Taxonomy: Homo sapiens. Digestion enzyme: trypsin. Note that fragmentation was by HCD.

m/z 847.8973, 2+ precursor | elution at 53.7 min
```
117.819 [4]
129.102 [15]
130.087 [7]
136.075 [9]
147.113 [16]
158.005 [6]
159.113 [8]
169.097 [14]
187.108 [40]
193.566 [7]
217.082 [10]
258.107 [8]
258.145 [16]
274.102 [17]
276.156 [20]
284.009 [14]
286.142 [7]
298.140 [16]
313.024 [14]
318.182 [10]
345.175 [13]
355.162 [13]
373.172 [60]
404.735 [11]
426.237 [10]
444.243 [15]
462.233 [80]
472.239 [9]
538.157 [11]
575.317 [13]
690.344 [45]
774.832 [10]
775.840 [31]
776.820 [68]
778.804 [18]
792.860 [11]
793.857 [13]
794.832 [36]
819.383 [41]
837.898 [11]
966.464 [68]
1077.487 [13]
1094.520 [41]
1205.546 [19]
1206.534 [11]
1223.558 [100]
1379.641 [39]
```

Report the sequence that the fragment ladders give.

A neutral mass of 1693.780 Da follows from the precursor at m/z 847.8973 with charge 2+.

y ladder as read from the C-terminus, with water plus a proton (19.018) as the base:
y1 147.113: +128.095 = K
y2 276.156: +129.043 = tentatively E
y3 462.233: +186.077 = W
y4 575.317: +113.084 = L/I
y5 690.344: +115.027 = D
y6 819.383: +129.039 = E
y7 966.464: +147.081 = F
y8 1094.520: +128.056 = Q
y9 1223.558: +129.038 = E
y ion 1379.641: +156.083 = a gap that fits R, or G + V (order open)
What remains between the final y ion and the whole peptide (MH+)? 315.15 = a gap of unknown composition

From the N-terminus, the b series, with one proton (1.007) as its origin:
b2 187.108: +186.101 = a gap that fits S + V (order open)
b ion 373.172: +186.064 = a gap that fits W, or A + D, or E + G (order open)
b ion 472.239: +99.067 = V

Between the cleavages of b 187.108 and y 1379.641, by the precursor mass: 129.05 = E
Between the cleavages of b 373.172 and y 1379.641, by the precursor mass: 57.02 = G

Sequence with mass gaps: <gap 186.101>EGVEQFEDLW<gap 129.043>K. L = Leu or Ile.

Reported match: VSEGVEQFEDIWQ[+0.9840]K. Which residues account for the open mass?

The gap of 186.101 is VS, calculated 186.100.
The gap of 129.043 is Q[+0.9840], calculated 129.043.
Its calculated mass is 1693.784 Da, and the precursor gives 1693.780.

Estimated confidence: very high
Fragment assignments: 1223.558 = y9; 462.233 = y3; 966.464 = y7; 373.172 = b4; 690.344 = y5; 819.383 = y6; 1094.520 = y8; 187.108 = b2; 1379.641 = y11; 276.156 = y2; 1205.546 = y9-H2O; 274.102 = internal-SEG; 147.113 = y1; 258.145 = y2-H2O; 298.140 = b3-H2O; 129.102 = y1-H2O; 444.243 = a5; 169.097 = b2-H2O; 345.175 = a4; 355.162 = b4-H2O; 1077.487 = y8-NH3; 575.317 = y4; 1206.534 = y9-NH3; 217.082 = internal-SE; 472.239 = b5; 159.113 = a2; 258.107 = internal-EQ; 130.087 = y1-NH3; 286.142 = internal-EGV